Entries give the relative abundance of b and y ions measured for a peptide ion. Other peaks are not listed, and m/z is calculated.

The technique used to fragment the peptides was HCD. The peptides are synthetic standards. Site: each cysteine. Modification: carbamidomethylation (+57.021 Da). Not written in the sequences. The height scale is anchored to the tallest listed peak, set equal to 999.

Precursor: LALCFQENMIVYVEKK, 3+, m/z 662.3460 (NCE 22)
185.128 400 b2
298.213 133 b3
666.382 67 y5
690.863 133 y11^2
764.397 466 y12^2
765.451 133 y6
844.413 999 y13^2
900.955 999 y14^2
936.473 400 y15^2

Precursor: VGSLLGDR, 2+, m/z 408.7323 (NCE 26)
157.097 240 b2
175.119 120 y1
230.629 20 y4^2
244.129 170 b3
287.171 20 y5^2
290.146 20 y2
347.167 539 y3
357.213 40 b4
460.251 819 y4
470.297 10 b5
573.336 240 y5
642.346 20 b7
660.367 509 y6
717.389 999 y7

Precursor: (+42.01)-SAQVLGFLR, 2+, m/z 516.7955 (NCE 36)
175.119 160 y1
201.087 80 b2
288.203 70 y2
303.192 20 y5^2
329.146 480 b3
428.214 190 b4
435.271 90 y3
492.293 769 y4
541.298 10 b5
605.377 999 y5
704.445 579 y6
832.504 110 y7
903.541 20 y8

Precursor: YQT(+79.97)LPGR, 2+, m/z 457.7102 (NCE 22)
175.119 30 y1
232.140 40 y2
292.129 859 b2
329.193 999 y3
376.179 320 y6^2
442.277 460 y4
473.143 250 b3
586.227 40 b4
623.291 450 y5
751.350 90 y6

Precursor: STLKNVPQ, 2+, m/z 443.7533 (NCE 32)
147.076 300 y1
189.087 100 b2
244.129 999 y2
343.198 40 y3
430.266 50 b4
544.309 190 b5
585.336 100 y5
643.377 360 b6
698.420 110 y6

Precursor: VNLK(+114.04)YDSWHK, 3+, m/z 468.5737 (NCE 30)
147.113 190 y1
214.119 410 b2
279.145 120 y4^2
284.172 340 y2
285.174 60 b4^2
327.203 50 b3
336.659 20 y5^2
418.190 70 y6^2
424.219 20 b6^2
539.259 490 y7^2
557.283 330 y4
569.341 40 b4
595.801 539 y8^2
652.823 320 y9^2
672.310 420 y5
835.373 999 y6
1077.511 240 y7

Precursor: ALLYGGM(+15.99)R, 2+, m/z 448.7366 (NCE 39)
175.119 261 y1
185.128 999 b2
298.213 43 b3
379.176 43 y3
436.197 478 y4
599.261 348 y5
712.345 109 y6

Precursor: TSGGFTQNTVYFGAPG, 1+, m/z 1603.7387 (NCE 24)
894.395 110 b9
993.464 280 b10
1156.527 240 b11
1303.595 310 b12
1360.617 130 b13
1431.654 999 b14

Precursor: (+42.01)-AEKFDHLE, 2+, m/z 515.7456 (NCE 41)
148.060 739 y1
243.098 90 b2
261.145 649 y2
371.193 140 b3
385.677 330 b6^2
394.701 60 y6^2
398.203 609 y3
442.219 20 b7^2
513.230 380 y4
518.261 230 b4
633.288 999 b5
660.299 220 y5
770.347 569 b6
788.394 120 y6
917.436 30 y7

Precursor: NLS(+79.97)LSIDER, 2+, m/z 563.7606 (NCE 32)
175.119 220 y1
228.134 320 b2
304.162 999 y2
395.133 100 b3
419.188 240 y3
532.273 230 y4
619.305 949 y5
732.389 679 y6
899.387 320 y7

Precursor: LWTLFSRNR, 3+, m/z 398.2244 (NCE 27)
175.119 20 y1
300.171 40 b2
340.185 30 y5^2
396.727 70 y6^2
447.251 999 y7^2
532.295 40 y4
540.291 629 y8^2
679.363 20 y5

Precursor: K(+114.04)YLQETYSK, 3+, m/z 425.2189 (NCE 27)
136.074 370 immonium Y
147.113 140 y1
199.108 30 y3^2
234.145 509 y2
249.632 50 y4^2
260.150 50 b3^2
324.179 20 b4^2
397.208 440 y3
406.208 999 b2
434.724 60 y7^2
439.224 10 b6^2
498.256 619 y4
519.293 689 b3
627.298 929 y5
647.351 160 b4
755.357 619 y6
776.394 60 b5
868.441 90 y7
1031.504 20 y8

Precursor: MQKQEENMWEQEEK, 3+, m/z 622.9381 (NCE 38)
147.113 380 y1
260.106 390 b2
276.155 410 y2
387.676 30 b6^2
388.201 120 b3
405.198 300 y3
444.698 40 b7^2
533.257 500 y4
645.302 250 b5
662.299 999 y5
740.306 100 y11^2
774.345 150 b6
848.378 949 y6
888.388 150 b7
979.419 200 y7
1093.462 110 y8
1334.550 30 b10

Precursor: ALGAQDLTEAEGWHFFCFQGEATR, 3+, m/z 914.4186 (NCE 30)
175.119 177 y1
185.128 660 b2
242.150 999 b3
276.167 32 y2
313.187 258 b4
347.204 161 y3
533.268 306 y5
556.273 145 b6
661.326 145 y6
669.357 64 b7
700.314 290 y11^2
808.395 161 y7
821.865 338 y13^2
886.386 226 y14^2
887.415 64 b16^2
921.904 322 y15^2
968.425 274 y8
986.426 354 y16^2
1036.950 902 y17^2
1093.492 306 y18^2
1115.494 435 y9
1151.005 548 y19^2
1215.034 177 y20^2
1250.553 81 y21^2
1262.562 516 y10
1279.064 338 y22^2
1399.621 322 y11